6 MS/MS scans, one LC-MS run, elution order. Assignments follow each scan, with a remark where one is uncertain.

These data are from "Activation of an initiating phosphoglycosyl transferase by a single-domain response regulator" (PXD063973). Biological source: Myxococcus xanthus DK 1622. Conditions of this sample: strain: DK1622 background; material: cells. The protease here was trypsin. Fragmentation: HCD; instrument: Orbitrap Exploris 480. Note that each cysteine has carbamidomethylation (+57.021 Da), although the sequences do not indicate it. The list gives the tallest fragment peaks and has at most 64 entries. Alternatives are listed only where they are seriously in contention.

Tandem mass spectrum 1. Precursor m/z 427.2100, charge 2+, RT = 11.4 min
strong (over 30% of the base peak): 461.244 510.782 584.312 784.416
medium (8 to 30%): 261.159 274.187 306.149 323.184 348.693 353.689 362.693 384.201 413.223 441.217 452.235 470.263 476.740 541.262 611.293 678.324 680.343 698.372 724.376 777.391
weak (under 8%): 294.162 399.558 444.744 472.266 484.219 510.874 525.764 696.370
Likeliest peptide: no peptide assigned
Observed mass: 852.405 Da

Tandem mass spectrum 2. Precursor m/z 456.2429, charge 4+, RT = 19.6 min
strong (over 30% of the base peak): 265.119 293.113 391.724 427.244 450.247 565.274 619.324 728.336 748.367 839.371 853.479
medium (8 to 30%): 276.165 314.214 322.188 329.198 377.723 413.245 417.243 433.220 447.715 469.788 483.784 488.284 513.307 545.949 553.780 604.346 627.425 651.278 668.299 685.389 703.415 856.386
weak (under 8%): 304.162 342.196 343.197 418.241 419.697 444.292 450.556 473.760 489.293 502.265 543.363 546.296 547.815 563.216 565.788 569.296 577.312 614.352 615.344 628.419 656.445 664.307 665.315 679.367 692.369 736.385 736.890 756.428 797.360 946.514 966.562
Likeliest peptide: KKEEVAPALQYDQFR
P(correct): 0.99
Precursor error: +0.2 ppm; Organism: Myxococcus xanthus; Observed mass: 1820.942 Da; Stretches of unproven order: K1-V5, F14-R15
Assigned peaks: 322.188 is y2, 450.247 is y3, 565.274 is y4, 728.336 is y5, 614.352 is b5, 685.389 is b6, 343.197 is b6^2, 391.724 is b7^2, 853.479 is b8, 427.244 is b8^2, 966.562 is b9, 483.784 is b9^2, 547.815 is b10^2, 433.220 is y3-NH3, 839.371 is y6-NH3, 419.697 is y6-H2O^2, 418.241 is b8-H2O^2

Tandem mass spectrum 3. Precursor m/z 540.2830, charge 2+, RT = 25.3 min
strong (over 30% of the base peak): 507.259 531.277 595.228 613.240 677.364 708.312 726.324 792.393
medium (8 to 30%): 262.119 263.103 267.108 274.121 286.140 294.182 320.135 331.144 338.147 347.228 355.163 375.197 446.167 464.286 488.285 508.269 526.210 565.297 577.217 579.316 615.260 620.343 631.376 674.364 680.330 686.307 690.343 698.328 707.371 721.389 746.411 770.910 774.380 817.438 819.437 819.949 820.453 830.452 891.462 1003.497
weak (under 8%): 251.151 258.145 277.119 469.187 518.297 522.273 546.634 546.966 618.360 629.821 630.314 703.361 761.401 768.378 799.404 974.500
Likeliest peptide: QMLQDGLFK
P(correct): 0.90
Precursor error: +3.1 ppm; Organism: Myxococcus xanthus; Observed mass: 1078.551 Da; Stretches of unproven order: Q1-M2, G6-L7, F8-K9
Assigned peaks: 294.182 is y2, 464.286 is y4, 579.316 is y5, 707.371 is y6, 820.453 is y7, 690.343 is y6-NH3, 768.378 is b7-H2O, 531.277 is prec-H2O^2

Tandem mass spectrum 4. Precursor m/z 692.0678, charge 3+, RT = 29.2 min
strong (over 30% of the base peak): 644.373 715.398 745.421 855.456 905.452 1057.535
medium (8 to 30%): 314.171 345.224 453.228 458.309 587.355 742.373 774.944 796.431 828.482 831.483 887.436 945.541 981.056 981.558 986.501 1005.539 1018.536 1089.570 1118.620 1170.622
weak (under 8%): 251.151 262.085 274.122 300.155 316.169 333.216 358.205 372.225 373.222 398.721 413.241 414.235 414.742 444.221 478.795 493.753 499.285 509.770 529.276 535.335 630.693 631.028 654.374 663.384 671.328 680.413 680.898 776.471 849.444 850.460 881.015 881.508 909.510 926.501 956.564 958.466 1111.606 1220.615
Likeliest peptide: IAEVLHINDLKLPEGVSVK
P(correct): 0.99
Precursor error: -0.9 ppm; Organism: Myxococcus xanthus; Observed mass: 2073.182 Da; Stretches of unproven order: N8-D9, P13-V16, S17-K19
Assigned peaks: 333.216 is y3, 715.398 is y7, 358.205 is y7^2, 828.482 is y8, 414.742 is y8^2, 956.564 is y9, 478.795 is y9^2, 535.335 is y10^2, 774.944 is y14^2, 831.483 is y15^2, 881.015 is y16^2, 945.541 is y17^2, 630.693 is y17^3, 981.056 is y18^2, 654.374 is y18^3, 314.171 is b3, 413.241 is b4, 663.384 is b6, 776.471 is b7, 1005.539 is b9, 1118.620 is b10, 680.413 is b12^2, 300.155 is AEV internal, 631.028 is y17^3+i, 881.508 is y16^2+i, 981.558 is y18^2+i
Probably mixed in: GKVVDGDAIMAICTGELVAR (3+), giving 345.224 is y3, 458.309 is y4, 499.285 is b5, 587.355 is y5, 644.373 is y6, 742.373 is b8, 745.421 is y7, 855.456 is b9, 905.452 is y8, 986.501 is b10, 1018.536 is y9, 1057.535 is b11, 1089.570 is y10, 1170.622 is b12, 1220.615 is y11

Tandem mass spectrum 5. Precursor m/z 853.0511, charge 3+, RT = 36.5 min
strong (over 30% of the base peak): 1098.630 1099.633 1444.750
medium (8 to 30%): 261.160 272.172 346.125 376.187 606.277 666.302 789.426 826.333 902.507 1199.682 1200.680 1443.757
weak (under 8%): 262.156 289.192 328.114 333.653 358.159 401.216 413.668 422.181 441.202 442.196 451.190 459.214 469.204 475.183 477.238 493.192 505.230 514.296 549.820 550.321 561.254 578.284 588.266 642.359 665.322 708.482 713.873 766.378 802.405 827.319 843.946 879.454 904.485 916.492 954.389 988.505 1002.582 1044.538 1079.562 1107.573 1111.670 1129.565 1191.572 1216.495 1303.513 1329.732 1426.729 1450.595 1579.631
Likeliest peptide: GGPEGAPVTIVEFSDFQCPFCSR
P(correct): 0.90
Precursor error: -3.9 ppm; Organism: Myxococcus xanthus; Observed mass: 2556.131 Da; Stretches of unproven order: G1-A6, P7-V8, D15-F16, P19-F20, C21-R23
Assigned peaks: 422.181 is y3, 666.302 is y5, 333.653 is y5^2, 826.333 is y6, 413.668 is y6^2, 954.389 is y7, 1216.495 is y9, 1303.513 is y10, 1450.595 is y11, 1579.631 is y12, 469.204 is b6, 665.322 is b8, 766.378 is b9, 879.454 is b10, 1107.573 is b12, 451.190 is b6-H2O
Probably mixed in: FIDETPVLFQLEPR (2+), giving 261.160 is b2, 272.172 is y2, 376.187 is b3, 401.216 is y3, 505.230 is b4, 514.296 is y4, 606.277 is b5, 642.359 is y5, 789.426 is y6, 902.507 is y7, 1098.630 is y9, 1199.682 is y10

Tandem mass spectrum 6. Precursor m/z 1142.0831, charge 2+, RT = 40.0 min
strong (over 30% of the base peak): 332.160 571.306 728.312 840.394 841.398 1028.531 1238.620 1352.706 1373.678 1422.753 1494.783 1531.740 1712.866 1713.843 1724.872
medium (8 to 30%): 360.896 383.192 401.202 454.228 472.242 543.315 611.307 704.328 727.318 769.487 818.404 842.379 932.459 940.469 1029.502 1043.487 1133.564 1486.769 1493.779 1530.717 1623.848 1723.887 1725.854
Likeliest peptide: ETGIAVPELPPGMTLEQMLEK
P(correct): 0.90
Precursor error: -0.9 ppm; Organism: Myxococcus xanthus; Observed mass: 2282.152 Da; Stretches of unproven order: E1-I4, P7-E8, P10-K21
Assigned peaks: 1373.678 is y12, 1486.769 is y13, 1712.866 is y15, 401.202 is b4, 472.242 is b5, 571.306 is b6, 383.192 is b4-H2O, 454.228 is b5-H2O, 543.315 is a6, 1133.564 is prec-NH3^2